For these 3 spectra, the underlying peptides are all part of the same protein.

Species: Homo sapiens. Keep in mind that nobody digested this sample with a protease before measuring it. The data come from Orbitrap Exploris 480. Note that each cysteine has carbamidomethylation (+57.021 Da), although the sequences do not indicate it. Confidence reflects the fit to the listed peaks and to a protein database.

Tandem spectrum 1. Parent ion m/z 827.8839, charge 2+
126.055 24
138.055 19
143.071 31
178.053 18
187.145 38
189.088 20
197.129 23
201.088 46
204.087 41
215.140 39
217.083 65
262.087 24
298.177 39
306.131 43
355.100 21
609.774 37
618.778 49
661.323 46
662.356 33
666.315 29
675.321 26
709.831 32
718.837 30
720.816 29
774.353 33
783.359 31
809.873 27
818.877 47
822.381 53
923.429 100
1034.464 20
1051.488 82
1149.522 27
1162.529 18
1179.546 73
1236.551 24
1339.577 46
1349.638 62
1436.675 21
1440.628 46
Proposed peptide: LTTCQQTCRSLSEA 99%
Ion assignments:
126.055 24 n/a
138.055 19 n/a
143.071 31 n/a
178.053 18 n/a
187.145 38 a2
189.088 20 int(SE-CO)
197.129 23 b2-H2O
201.088 46 y2-H2O
204.087 41 n/a
215.140 39 b2
217.083 65 int(SE)
262.087 24 int(TC)
298.177 39 b3-H2O
306.131 43 y3
355.100 21 n/a
609.774 37 b10-H2O 2+
618.778 49 b10 2+
661.323 46 n/a
662.356 33 y6
666.315 29 b11-H2O 2+
675.321 26 b11 2+
709.831 32 b12-H2O 2+
718.837 30 b12 2+
720.816 29 y12 2+
774.353 33 b13-H2O 2+
783.359 31 b13 2+
809.873 27 n/a
818.877 47 p-H2O 2+
822.381 53 y7
923.429 100 y8
1034.464 20 y9-NH3
1051.488 82 y9
1149.522 27 b9
1162.529 18 y10-NH3
1179.546 73 y10
1236.551 24 b10
1339.577 46 y11
1349.638 62 b11
1436.675 21 b12
1440.628 46 y12

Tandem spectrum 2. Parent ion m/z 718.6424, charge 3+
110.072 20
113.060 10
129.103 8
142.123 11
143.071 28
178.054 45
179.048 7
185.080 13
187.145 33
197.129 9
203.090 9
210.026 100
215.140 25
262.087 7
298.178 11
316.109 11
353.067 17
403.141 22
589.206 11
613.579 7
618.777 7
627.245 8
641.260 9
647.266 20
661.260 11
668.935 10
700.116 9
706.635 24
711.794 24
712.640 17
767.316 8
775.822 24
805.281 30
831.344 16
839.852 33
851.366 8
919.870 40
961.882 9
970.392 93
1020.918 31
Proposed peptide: LTTCQQTCRSLSEADSHC 99%
Ion assignments:
110.072 20 immonium H
113.060 10 n/a
129.103 8 n/a
142.123 11 n/a
143.071 28 n/a
178.054 45 n/a
179.048 7 y1
185.080 13 n/a
187.145 33 a2
197.129 9 b2-H2O
203.090 9 n/a
210.026 100 n/a
215.140 25 b2
262.087 7 int(TC)
298.178 11 b3-H2O
316.109 11 y2
353.067 17 n/a
403.141 22 y3
589.206 11 y5
613.579 7 y15 3+
618.777 7 b10 2+
627.245 8 n/a
641.260 9 n/a
647.266 20 y16 3+
661.260 11 n/a
668.935 10 n/a
700.116 9 n/a
706.635 24 n/a
711.794 24 y12 2+
712.640 17 p-H2O 3+
767.316 8 y13-NH3 2+
775.822 24 y13 2+
805.281 30 y7
831.344 16 y14-NH3 2+
839.852 33 y14 2+
851.366 8 n/a
919.870 40 y15 2+
961.882 9 y16-NH3 2+
970.392 93 y16 2+
1020.918 31 y17 2+

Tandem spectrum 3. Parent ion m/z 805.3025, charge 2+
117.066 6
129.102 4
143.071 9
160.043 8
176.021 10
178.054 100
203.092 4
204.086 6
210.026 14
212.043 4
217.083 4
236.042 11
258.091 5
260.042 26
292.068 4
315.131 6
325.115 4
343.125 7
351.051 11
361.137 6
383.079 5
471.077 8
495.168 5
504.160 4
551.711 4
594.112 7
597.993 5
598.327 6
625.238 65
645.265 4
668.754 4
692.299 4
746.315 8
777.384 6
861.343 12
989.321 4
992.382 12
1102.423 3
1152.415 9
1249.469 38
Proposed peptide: ESGSPCMDTCSHLE 99%
Ion assignments:
117.066 6 n/a
129.102 4 n/a
143.071 9 n/a
160.043 8 n/a
176.021 10 n/a
178.054 100 n/a
203.092 4 n/a
204.086 6 n/a
210.026 14 n/a
212.043 4 n/a
217.083 4 b2
236.042 11 n/a
258.091 5 n/a
260.042 26 n/a
292.068 4 n/a
315.131 6 n/a
325.115 4 n/a
343.125 7 b4-H2O
351.051 11 n/a
361.137 6 b4
383.079 5 n/a
471.077 8 n/a
495.168 5 n/a
504.160 4 int(PCMD)
551.711 4 n/a
594.112 7 n/a
597.993 5 n/a
598.327 6 n/a
625.238 65 y10 2+
645.265 4 y5
668.754 4 y11 2+
692.299 4 n/a
746.315 8 y6
777.384 6 n/a
861.343 12 y7
989.321 4 n/a
992.382 12 y8
1102.423 3 n/a
1152.415 9 y9
1249.469 38 y10

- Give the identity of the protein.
  Mucin-2 (MUC2, Q02817).